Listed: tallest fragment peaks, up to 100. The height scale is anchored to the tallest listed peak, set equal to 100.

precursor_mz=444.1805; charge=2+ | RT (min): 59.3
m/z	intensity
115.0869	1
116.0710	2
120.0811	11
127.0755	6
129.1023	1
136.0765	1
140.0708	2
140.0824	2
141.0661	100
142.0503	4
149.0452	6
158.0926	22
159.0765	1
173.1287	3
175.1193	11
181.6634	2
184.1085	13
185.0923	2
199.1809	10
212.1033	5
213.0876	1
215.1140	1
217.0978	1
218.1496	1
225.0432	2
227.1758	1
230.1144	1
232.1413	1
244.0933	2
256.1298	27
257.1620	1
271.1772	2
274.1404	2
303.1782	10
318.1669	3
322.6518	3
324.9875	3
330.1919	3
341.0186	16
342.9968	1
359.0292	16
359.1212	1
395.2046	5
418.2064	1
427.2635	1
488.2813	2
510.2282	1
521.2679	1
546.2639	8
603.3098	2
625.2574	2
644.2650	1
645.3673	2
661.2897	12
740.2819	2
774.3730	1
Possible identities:
1. FDDDYGR (very high)
Mods: none
Elemental formula: C38H50N10O15
Theoretical neutral mass: 886.3457 Da
Source protein: Cell division protein SepF (sepF, P9WGJ5)
Measured neutral mass: 886.346 Da
Order not fixed by the main ion series: none
Ion assignments:
- 120.0811: imm. F
- 136.0765: imm. Y
- 158.0926: y1-NH3
- 175.1193: y1
- 215.1140: y2-NH3
- 232.1413: y2
- 395.2046: y3
- 510.2282: y4
- 625.2574: y5
- 740.2819: y6
Likely co-fragmented peptide: LIDGADAGR (2+, m/z 444.23): b2 227.1758, y3 303.1782, y4 418.2064, y6 546.2639, y7 661.2897, y8 774.3730

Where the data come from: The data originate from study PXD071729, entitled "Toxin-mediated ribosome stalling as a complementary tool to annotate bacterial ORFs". Biological source: Mycobacterium tuberculosis H37Rv. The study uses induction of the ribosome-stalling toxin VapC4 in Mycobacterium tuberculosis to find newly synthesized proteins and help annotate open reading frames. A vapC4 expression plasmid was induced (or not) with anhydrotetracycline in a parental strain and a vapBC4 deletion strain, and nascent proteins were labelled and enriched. Protease for the digest: trypsin. Instrument | Orbitrap Eclipse.